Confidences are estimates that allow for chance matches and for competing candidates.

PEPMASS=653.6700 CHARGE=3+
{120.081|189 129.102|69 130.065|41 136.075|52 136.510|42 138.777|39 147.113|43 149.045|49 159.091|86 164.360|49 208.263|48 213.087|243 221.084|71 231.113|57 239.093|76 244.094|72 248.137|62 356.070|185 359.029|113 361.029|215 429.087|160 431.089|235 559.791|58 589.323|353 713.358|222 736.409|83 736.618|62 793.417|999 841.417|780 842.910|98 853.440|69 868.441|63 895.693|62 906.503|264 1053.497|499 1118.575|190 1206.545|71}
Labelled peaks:
120.081  immonium F
213.087  internal PD
244.094  b2
248.137  b4-H2O++
559.791  y10++
589.323  y5
713.358  b6
736.409  y6
793.417  y7
841.417  b7
906.503  y8
1053.497  b9
1118.575  y10
Best candidate: DQLRAEQPDLGFAELTR
Match probability: 90%
PTMs: none; Monoisotopic mass: 1957.9858 Da; Intensity explained: 66%; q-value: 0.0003; Measured neutral mass: 1957.988 Da

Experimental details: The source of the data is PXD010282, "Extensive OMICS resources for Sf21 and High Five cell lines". Species listed for the study: Spodoptera frugiperda and Trichoplusia ni. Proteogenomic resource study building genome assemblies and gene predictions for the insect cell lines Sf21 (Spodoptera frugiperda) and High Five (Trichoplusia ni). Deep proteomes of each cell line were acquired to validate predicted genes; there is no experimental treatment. Experimental condition: strain: High Five; material: cells; extract: tryptic peptides, high pH reversed-phase prefractionated; method: MaxQuant Andromeda peak list, HCD FTMS. Peptides were produced with trypsin as the protease. Fragment m/z values are singly charged equivalents where a charge could be assigned, and as recorded otherwise.